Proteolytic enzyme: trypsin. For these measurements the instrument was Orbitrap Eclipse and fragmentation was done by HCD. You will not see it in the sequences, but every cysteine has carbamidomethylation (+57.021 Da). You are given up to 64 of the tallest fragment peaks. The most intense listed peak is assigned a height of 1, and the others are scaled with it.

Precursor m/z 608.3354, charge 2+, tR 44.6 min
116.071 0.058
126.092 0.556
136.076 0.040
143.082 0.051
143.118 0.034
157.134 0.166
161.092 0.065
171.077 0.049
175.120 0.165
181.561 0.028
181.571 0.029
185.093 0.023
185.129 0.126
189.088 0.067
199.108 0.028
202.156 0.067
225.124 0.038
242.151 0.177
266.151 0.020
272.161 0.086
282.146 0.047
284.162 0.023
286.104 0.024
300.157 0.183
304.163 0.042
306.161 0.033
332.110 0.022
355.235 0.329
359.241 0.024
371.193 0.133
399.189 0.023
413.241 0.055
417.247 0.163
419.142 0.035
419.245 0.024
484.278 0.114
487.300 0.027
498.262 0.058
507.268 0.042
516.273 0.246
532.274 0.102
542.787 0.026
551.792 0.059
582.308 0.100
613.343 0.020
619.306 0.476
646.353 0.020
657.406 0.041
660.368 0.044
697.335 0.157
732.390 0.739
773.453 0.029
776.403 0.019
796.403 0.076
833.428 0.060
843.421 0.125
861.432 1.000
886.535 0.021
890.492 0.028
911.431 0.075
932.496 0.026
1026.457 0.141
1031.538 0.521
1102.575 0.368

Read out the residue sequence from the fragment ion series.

The neutral mass is 1214.656 Da for the 2+ precursor at m/z 608.3354.

y-ion series, C-terminus onward, starting at 19.018 (water plus a proton):
y1 175.120: +156.102 = R
y2 304.163: +129.043 = E
y3 417.247: +113.084 = L/I
y4 532.274: +115.027 = D
y5 619.306: +87.032 = S
y6 732.390: +113.084 = L/I
y7 861.432: +129.042 = E
y 1031.538: +170.106 = a gap (could be A + V, or G + L/I, in either order)
y 1102.575: +71.037 = A
Going from the last y ion to the whole peptide (MH+): 113.09 = L/I

b-ion series, N-terminus onward, starting at 1.007 (a proton):
b2 185.129: +184.122 = a gap (could be A + L/I, in either order)
b 355.235: +170.106 = a gap (could be A + V, or G + L/I, in either order)
b 484.278: +129.043 = E

That gives LA[gap 170.106]ELSDLER; these steps do not settle the rest. L stands for leucine or isoleucine, which have the same mass.

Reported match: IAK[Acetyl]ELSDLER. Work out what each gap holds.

Gap 170.106 -> K[Acetyl] (170.106)
Peptide mass: 1214.651 Da (calculated).

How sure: 99%
Marked peaks:
175.12,y1
304.16,y2
417.25,y3
532.27,y4
619.31,y5
732.39,y6
861.43,y7
1031.54,y8
516.27,y8++
1102.58,y9
551.79,y9++
185.13,b2
355.24,b3
484.28,b4
843.42,y7-H2O
507.27,y8-H2O++
542.79,y9-H2O++
157.13,a2
242.15,int. AK[Acetyl]
272.16,int. K[Acetyl]E-CO
282.15,int. K[Acetyl]E-H2O
300.16,int. K[Acetyl]E
371.19,int. AK[Acetyl]E
413.24,int. K[Acetyl]EL
126.09,immonium K(ac)-NH3
143.12,immonium K(ac)